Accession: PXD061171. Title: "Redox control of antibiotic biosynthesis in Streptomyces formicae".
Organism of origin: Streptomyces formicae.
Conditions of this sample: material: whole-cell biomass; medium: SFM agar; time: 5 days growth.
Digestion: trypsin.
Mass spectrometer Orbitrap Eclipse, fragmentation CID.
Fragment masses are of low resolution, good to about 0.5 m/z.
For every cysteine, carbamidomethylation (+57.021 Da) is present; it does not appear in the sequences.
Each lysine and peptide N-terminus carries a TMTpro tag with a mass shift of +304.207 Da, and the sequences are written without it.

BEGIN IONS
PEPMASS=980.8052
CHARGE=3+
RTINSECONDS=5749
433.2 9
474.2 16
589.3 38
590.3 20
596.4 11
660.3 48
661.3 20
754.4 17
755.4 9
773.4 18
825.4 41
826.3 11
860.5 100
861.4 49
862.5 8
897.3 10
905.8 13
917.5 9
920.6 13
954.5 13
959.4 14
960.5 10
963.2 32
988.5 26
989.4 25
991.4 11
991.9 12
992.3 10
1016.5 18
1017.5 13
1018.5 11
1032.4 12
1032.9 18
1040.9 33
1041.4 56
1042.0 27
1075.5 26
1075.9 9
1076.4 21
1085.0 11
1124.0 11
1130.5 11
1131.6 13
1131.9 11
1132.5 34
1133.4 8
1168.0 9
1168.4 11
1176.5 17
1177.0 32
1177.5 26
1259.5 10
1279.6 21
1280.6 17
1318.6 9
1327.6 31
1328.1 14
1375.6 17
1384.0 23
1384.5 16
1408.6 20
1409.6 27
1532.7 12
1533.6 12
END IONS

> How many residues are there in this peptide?
It has 25 residues.

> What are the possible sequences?
GAYSAAYSGFEGTDENGVSLADWLR (99%)

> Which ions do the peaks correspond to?
* 433.2 = b2
* 474.2 = y3
* 589.3 = y4
* 590.3 = y4 iso1
* 596.4 = b3
* 660.3 = y5
* 661.3 = y5 iso1
* 754.4 = b5
* 773.4 = y6
* 825.4 = b6
* 826.3 = b6 iso1
* 860.5 = y7
* 861.4 = y7 iso1
* 959.4 = y8
* 960.5 = y8 iso1
* 963.2 = b16 2+
* 988.5 = b7
* 991.4 = b17 2+
* 1016.5 = y9
* 1017.5 = y9 iso1
* 1041.4 = b18 2+
* 1075.5 = b8 or b19-H2O 2+
* 1085.0 = b19 2+ or y20-H2O 2+
* 1130.5 = y10
* 1132.5 = b9
* 1133.4 = b9 iso1
* 1177.0 = b21 2+
* 1259.5 = y11
* 1279.6 = b10
* 1280.6 = b10 iso1
* 1327.6 = b23 2+
* 1408.6 = b11
* 1532.7 = y14
* 1533.6 = y14 iso1

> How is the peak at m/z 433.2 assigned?
Ion b2 is the peak at m/z 433.2: the first 2 residues (GA), charge 1+.

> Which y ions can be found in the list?
y3, y4, y5, y6, y7, y8, y9, y10, y11 and y14.